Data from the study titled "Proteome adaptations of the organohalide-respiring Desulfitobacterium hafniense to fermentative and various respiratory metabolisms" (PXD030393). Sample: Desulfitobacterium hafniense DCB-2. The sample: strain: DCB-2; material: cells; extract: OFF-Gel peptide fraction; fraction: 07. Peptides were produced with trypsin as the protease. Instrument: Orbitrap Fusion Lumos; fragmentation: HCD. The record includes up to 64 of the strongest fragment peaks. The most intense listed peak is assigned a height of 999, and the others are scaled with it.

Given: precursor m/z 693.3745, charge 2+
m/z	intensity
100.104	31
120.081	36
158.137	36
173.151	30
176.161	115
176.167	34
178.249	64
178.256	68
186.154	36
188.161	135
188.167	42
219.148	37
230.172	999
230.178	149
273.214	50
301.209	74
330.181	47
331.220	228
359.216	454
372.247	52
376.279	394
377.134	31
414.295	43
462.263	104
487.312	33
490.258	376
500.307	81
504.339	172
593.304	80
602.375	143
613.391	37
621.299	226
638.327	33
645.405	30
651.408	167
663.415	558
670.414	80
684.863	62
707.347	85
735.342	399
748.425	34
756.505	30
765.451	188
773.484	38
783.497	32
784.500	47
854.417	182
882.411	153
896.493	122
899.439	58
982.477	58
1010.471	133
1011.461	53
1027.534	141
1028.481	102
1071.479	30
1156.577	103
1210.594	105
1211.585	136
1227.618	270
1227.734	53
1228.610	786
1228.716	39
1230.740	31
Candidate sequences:
#1 [TMT6plex]-EMMNFQK[TMT6plex] - 99%
Formula: C55[13C]8H102N12[15N]2O16S2
Theoretical neutral mass: 1384.7249 Da
Precursor error: +6.9 ppm
Share of listed intensity explained: 55%
Protein: Flagellin (Dhaf_4189, B8FTV4)
Position in protein: 352-358
Taxon: Desulfitobacterium hafniense
Precursor neutral mass: 1384.734 Da
Labelled peaks: Imm-F (120.081), cleaved tag (230.172), a1 (331.220), b1 (359.216), y1 (376.279), int. MMN (377.134), a2 (462.263), y2-NH3 (487.312), b2 (490.258), y2 (504.339), a3 (593.304), b3 (621.299), y3 (651.408), p-NH3^2 (684.863), a4 (707.347), b4 (735.342), y4-NH3 (748.425), y4 (765.451), a5 (854.417), b5 (882.411), y5 (896.493), a6 (982.477), b6 (1010.471), y6 (1027.534)